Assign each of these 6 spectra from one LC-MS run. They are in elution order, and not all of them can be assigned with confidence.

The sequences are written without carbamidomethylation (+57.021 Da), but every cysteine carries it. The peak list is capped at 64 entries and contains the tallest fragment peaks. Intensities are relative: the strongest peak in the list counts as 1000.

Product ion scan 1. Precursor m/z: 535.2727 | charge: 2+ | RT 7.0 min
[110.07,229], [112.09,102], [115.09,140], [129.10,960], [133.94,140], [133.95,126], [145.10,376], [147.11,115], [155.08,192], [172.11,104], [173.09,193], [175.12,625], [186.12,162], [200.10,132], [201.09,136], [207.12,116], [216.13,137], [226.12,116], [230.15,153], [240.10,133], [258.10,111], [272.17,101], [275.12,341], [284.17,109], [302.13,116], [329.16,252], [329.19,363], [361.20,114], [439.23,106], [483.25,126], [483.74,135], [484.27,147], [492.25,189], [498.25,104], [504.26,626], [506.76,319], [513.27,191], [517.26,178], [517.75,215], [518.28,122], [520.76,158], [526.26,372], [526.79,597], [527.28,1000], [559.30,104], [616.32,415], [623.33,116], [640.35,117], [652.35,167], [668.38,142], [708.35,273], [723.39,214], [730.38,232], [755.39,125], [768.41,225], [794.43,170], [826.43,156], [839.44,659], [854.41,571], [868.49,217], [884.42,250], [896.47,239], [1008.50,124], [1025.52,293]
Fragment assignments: [(147.11, "y1 +K"), (652.35, "y6"), (723.39, "y7 +A"), (794.43, "y8 +A"), (129.10, "y1-18"), (230.15, "y2-18"), (439.23, "y9-18(2+)"), (483.25, "y10-17(2+)"), (526.26, "prec-18(2+)")]
Peptide candidates: {"SSTAATTTTTK": "75%"}

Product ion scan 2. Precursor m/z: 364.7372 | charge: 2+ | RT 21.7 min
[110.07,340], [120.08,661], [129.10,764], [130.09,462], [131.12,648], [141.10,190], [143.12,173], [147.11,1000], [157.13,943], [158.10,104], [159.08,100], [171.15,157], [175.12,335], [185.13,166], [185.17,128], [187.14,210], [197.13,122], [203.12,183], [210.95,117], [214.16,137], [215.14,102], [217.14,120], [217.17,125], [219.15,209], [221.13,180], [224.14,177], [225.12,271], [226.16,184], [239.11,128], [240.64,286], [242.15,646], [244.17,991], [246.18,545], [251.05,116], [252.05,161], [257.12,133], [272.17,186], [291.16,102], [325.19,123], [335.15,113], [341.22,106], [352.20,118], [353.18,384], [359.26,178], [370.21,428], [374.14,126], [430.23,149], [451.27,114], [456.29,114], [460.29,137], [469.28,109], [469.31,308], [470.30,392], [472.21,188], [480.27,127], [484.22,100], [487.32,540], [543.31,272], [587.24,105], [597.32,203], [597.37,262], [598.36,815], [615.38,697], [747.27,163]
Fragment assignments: none
Peptide candidates: no confident match

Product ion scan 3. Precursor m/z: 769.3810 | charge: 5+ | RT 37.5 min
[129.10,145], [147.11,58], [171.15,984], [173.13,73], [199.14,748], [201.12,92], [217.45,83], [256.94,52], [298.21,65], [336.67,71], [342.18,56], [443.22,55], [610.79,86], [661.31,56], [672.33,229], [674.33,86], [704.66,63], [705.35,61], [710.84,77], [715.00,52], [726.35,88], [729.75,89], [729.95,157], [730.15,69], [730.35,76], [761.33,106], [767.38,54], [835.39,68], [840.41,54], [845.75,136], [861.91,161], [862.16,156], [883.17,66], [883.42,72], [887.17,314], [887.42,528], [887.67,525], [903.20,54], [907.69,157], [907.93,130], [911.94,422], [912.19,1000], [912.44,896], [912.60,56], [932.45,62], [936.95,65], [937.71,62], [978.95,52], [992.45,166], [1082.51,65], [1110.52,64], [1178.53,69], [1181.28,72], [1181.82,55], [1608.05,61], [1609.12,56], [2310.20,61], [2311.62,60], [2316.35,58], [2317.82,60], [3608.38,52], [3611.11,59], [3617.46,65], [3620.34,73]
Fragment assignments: none
Peptide candidates: none found

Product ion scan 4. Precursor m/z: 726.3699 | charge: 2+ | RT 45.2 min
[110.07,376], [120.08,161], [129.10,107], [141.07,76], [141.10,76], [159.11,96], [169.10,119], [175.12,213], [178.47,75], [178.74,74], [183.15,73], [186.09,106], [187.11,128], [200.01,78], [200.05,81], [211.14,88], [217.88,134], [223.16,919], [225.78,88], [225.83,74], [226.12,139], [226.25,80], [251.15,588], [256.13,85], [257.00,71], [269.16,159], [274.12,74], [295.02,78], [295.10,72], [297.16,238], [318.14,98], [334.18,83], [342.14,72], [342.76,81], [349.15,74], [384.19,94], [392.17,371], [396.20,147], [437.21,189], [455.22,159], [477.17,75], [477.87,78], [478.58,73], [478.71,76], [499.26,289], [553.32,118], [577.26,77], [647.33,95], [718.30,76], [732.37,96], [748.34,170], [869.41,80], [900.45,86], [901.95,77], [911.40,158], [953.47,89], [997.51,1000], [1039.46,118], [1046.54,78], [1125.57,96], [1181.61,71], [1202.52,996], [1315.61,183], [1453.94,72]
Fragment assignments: [(732.37, "y7"), (900.45, "y9 +PA"), (997.51, "y10 +P"), (499.26, "y10(2+)"), (1125.57, "y12 +GA"), (647.33, "y14(2+) +PA"), (256.13, "b3 +ASP"), (384.19, "b5 +AG"), (455.22, "b6 +A"), (129.10, "y1-18"), (141.07, "b2-18"), (437.21, "b6-18"), (226.12, "internal-PAG"), (297.16, "internal-PAGA")]
Peptide candidates: {"ASPAGAPPAPSSGAWK": "90%"}
Precursor error: +3.3 ppm | Intensity explained: 26%

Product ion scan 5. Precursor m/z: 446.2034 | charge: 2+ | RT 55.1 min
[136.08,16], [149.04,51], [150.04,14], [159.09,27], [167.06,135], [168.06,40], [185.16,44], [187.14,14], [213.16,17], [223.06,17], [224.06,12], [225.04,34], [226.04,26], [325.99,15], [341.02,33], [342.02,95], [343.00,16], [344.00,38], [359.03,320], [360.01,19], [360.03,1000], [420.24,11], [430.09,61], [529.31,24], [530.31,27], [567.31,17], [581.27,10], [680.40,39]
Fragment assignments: [(581.27, "y5"), (136.08, "imm(Y)")]
Peptide candidates: {"YFGDSFR": "50%"}

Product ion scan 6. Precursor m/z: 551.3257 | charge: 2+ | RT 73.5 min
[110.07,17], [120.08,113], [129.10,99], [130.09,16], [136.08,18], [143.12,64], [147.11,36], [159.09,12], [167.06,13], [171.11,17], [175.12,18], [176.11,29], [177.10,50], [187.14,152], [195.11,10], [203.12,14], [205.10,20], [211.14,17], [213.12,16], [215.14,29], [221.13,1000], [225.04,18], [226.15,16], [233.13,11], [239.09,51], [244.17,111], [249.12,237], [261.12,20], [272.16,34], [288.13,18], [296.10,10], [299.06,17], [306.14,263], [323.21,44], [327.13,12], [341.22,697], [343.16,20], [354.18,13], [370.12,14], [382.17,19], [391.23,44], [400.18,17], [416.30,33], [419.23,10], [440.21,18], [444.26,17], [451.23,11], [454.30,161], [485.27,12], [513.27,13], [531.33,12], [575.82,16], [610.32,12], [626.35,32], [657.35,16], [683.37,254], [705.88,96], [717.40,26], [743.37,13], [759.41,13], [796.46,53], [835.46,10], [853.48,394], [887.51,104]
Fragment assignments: [(147.11, "y1 +K"), (416.30, "y3 +LR"), (531.33, "y4 +D"), (717.40, "y5 +W"), (887.51, "y7 +GL"), (444.26, "y7(2+)"), (215.14, "b2 +TI"), (272.16, "b3 +G"), (129.10, "y1-18"), (130.09, "y1-17"), (187.14, "a2"), (244.17, "a3"), (159.09, "imm(W)")]
Peptide candidates: {"TIGLWDLRK": "80%"}
Probably co-isolated: TFGIGGDLPPK, 2+, precursor 551.30. Ions: b2 249.12, b3 306.14, y3 341.22, b4 419.23, y4 454.30, y6 626.35, y7 683.37, y8 796.46, y9 853.48

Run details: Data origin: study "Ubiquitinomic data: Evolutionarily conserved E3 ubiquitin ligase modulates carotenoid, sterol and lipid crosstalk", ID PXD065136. The sample derives from Phaffia rhodozyma. Sample conditions: strain: CBS 6938; genotype: wild type; material: cells; time: 12 h culture; extract: K-ε-GG ubiquitin remnant peptide enrichment. The digest was prepared with trypsin. Setup: Q Exactive HF-X, HCD.